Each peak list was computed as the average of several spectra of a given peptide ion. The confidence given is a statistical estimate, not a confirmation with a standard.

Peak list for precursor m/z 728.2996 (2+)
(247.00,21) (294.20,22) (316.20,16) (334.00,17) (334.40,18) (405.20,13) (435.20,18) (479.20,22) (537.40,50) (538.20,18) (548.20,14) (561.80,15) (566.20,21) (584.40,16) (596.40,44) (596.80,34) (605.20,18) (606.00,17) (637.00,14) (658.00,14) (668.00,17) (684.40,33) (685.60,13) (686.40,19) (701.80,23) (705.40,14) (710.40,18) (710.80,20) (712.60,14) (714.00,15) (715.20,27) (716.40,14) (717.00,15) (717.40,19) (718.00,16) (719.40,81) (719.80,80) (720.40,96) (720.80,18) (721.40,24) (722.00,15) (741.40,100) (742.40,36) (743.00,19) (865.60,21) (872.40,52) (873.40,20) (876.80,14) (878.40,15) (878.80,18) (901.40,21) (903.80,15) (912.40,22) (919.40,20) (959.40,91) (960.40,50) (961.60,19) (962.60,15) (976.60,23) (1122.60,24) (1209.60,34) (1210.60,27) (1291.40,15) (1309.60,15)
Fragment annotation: y2+ +FK at 294.20; y4+ +NE at 537.40; y5+ +F at 684.40; y6+ +G at 741.40; y7+ +M at 872.40; y8+ +S at 959.40; y9+ +Y at 1122.60; y9++ at 561.80; y10+ +S at 1209.60; b2+ +DM at 247.00; b3+ +S at 334.00; b5+ +YS at 584.40; b6+ +M at 715.20; b8+ +GF at 919.40; b11+ +NEF at 1309.60; y3-H2O+ at 405.20; b3-H2O+ at 316.20; b4-H2O+ at 479.20; b5-H2O+ at 566.20; b8-H2O+ at 901.40; b11-H2O+ at 1291.40; precursor-H2O++ at 719.40; y5+ 13C at 685.60; y6+ 13C at 742.40; y7+ 13C at 873.40; y8+ 13C at 960.40; y10+ 13C at 1210.60
Putative peptide: DMSYSMGFNEFK
Assignment confidence: firm, 99%
Molecular formula: C64H90N14O21S2
Calculated monoisotopic mass: 1454.5846 Da
Intensity explained: 51%
Residues the ladder does not order: D1-M2, N9-E10

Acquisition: Sample from Danio rerio. Acquired with CID fragmentation. Fragment m/z values are accurate only to about 0.5.